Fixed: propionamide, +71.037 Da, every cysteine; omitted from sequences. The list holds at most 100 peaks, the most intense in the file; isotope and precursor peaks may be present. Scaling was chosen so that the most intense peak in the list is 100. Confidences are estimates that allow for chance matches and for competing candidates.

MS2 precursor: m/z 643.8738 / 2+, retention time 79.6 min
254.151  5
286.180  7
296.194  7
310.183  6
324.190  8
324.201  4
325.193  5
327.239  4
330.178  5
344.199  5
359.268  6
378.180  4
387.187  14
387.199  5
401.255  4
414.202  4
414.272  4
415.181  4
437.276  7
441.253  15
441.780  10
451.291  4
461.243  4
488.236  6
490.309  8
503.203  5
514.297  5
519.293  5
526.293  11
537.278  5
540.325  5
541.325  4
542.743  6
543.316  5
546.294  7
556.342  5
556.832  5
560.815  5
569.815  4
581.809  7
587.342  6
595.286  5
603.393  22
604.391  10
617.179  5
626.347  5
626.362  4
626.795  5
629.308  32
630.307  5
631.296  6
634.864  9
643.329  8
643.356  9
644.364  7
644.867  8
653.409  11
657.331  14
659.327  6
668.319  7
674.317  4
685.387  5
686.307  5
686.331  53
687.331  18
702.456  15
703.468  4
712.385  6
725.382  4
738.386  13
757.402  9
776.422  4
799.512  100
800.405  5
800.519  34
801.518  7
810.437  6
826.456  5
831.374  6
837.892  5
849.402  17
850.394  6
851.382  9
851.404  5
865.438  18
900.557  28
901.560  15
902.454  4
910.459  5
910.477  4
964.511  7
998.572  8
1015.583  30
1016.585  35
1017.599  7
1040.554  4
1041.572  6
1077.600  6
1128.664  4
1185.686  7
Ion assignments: 254.151 [b3-H2O], 344.199 [int VLM], 359.268 [y3], 387.187 [b4], 441.253 [int PVLM], 441.780 [y8-H2O²⁺], 488.236 [b5], 490.309 [y4], 603.393 [y5], 604.391 [y5+i], 634.864 [precursor-H2O²⁺], 653.409 [int PVLMVI], 702.456 [y6], 799.512 [y7], 800.519 [y7+i], 801.518 [y7+2i], 900.557 [y8], 901.560 [y8+i], 910.477 [b9-H2O], 998.572 [y9-NH3], 1015.583 [y9], 1016.585 [y9+i], 1128.664 [y10], 1185.686 [y11]
Peptide call: TGLDTPVLMVIK 0.99
Modified residues: none; Share of listed intensity explained: 43%; Bond coverage: 9 of 11; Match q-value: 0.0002; Protein match: Oxidation resistance protein 1 (OXR1, Q8N573); Precursor neutral mass: 1285.733 Da; Order taken from the database: V10-K12

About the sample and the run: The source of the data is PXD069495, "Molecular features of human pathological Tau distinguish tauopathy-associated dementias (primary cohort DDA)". The material is from Homo sapiens. Sample conditions: material: cerebral cortex; clinical group: Alzheimer disease; extract: sarkosyl-insoluble fraction. The proteins were cleaved with trypsin. MS used: timsTOF Pro.